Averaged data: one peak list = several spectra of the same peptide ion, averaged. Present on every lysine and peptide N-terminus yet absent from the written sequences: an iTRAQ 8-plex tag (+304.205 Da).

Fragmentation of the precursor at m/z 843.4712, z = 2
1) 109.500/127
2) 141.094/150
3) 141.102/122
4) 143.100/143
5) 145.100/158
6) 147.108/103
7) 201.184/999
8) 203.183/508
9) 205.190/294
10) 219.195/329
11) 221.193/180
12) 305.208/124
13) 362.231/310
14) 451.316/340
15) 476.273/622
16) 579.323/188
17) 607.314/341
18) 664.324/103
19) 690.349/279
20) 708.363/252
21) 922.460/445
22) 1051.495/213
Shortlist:
#1 GNMTVDEALK [0.99]
Molecular formula: C58[13C]14H124N18[15N]2O23S
Monoisotopic mass: 1684.9279 Da
Intensity explained: 49%
Organism: Arabidopsis thaliana
Stretches of unproven order: V5-D6, A8-L9
Explained peaks:
| m/z | ion |
|---|---|
| 476.273 | b2 |
| 922.460 | b6 |
| 607.314 | b3 |
| 451.316 | y1 |
| 362.231 | b1 |
| 690.349 | b4-H2O |
| 708.363 | b4 |
| 1051.495 | b7 |
| 579.323 | a3 |
| 305.208 | intact tag |

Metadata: Source species: Arabidopsis thaliana. The fragmentation method was HCD.